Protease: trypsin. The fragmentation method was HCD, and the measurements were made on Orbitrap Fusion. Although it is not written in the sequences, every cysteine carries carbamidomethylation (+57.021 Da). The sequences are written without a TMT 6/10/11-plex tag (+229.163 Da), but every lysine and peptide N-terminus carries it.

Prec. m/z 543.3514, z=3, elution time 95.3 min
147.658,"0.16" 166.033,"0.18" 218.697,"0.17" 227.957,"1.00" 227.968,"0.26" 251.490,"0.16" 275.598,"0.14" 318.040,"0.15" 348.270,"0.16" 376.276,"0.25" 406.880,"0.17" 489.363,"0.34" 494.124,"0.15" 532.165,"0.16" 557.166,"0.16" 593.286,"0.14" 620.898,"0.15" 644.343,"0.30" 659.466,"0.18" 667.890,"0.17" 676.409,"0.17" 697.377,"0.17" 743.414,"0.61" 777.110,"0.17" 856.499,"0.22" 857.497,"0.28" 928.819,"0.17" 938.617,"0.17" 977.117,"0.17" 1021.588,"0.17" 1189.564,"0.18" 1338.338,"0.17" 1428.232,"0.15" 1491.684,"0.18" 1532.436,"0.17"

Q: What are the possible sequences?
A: VGEEVLLAVIK - confident, 99%

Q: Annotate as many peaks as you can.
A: y1 +K (376.276), y2 +I (489.363), y4 +AV (659.466), b4 (644.343), b5 +V (743.414), b6 +L (856.499)

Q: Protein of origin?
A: Phospholipase A2 activating protein homolog (Plap, Q9GUB1), residues 564 to 574.